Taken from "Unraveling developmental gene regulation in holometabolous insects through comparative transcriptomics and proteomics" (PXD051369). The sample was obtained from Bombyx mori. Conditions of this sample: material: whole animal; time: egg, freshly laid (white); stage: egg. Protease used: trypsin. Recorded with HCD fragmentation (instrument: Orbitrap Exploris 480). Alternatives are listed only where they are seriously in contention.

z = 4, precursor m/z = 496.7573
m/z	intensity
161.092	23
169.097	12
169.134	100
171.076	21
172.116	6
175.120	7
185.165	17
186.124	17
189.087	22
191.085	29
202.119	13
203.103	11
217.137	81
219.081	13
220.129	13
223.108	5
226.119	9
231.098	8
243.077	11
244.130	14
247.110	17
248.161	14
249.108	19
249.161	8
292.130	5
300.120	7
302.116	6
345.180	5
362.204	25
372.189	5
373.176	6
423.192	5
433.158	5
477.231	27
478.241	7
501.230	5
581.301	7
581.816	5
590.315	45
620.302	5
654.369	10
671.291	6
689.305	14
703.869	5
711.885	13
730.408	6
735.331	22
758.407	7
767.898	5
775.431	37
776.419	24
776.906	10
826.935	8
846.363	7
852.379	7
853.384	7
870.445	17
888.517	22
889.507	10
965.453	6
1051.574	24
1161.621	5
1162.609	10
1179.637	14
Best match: IMSTEDKQYLK(cam)LDNTK (prob. 0.75)
Peak assignments: 248.161 y2 +TK, 362.204 y3 +N, 477.231 y4 +D, 590.315 y5 +L, 775.431 y6 +K(cam), 888.517 y7 +L, 1051.574 y8 +Y, 1179.637 y9 +Q, 654.369 y10^2 +K, 711.885 y11^2 +D, 826.935 y13^2 +TE, 870.445 y14^2 +S, 345.180 y3-NH3, 758.407 y6-NH3, 1161.621 y9-H2O, 1162.609 y9-NH3, 767.898 y12-NH3^2, 217.137 a2, 161.092 internal ST-CO, 171.076 internal ST-H2O, 189.087 internal ST, 191.085 internal MS-CO, 203.103 internal TE-CO, 219.081 internal MS, 231.098 internal TE, 244.130 internal DK, 292.130 internal QY, 372.189 internal DKQ, 433.158 internal STED, 501.230 internal EDKQ